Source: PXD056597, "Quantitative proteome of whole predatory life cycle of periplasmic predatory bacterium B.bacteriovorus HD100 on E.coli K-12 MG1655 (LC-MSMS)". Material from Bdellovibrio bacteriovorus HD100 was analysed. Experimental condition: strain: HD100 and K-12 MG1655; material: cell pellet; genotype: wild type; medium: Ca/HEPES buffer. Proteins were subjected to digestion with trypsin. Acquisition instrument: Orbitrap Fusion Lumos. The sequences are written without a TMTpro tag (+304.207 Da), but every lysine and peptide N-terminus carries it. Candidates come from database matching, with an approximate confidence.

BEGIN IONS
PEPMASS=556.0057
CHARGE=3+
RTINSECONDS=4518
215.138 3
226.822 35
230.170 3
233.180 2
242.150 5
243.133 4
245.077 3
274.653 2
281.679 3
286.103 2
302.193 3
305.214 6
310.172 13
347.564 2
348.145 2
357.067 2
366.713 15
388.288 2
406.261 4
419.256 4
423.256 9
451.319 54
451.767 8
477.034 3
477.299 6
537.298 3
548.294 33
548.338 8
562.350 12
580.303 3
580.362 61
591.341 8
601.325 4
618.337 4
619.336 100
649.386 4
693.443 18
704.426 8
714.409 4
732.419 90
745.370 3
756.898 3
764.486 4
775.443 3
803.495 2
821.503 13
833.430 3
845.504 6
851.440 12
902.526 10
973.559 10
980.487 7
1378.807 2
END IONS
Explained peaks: {"215.138": "internal LE-CO", "242.150": "internal LGA", "243.133": "internal LE", "281.679": "y2-H2O^2+", "305.214": "whole tag", "419.256": "b1", "451.319": "y1", "548.294": "b2", "562.350": "y2-H2O", "580.362": "y2", "591.341": "a3", "601.325": "b3-H2O", "619.336": "b3", "693.443": "y3", "704.426": "a4", "714.409": "b4-H2O", "732.419": "b4", "764.486": "y4", "803.495": "y5-H2O", "821.503": "y5", "845.504": "b5", "902.526": "b6", "973.559": "b7"}
Match: NEAILGALEK - 0.99
Mods: only the fixed ones
Calculated mass: 1664.9958 Da
Error: -0.3 ppm
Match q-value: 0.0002
Protein match: Polysaccharide deacetylase-related protein (Bd0073, Q6MRK5)
Precursor neutral mass: 1664.995 Da
Order not fixed by the main ion series: none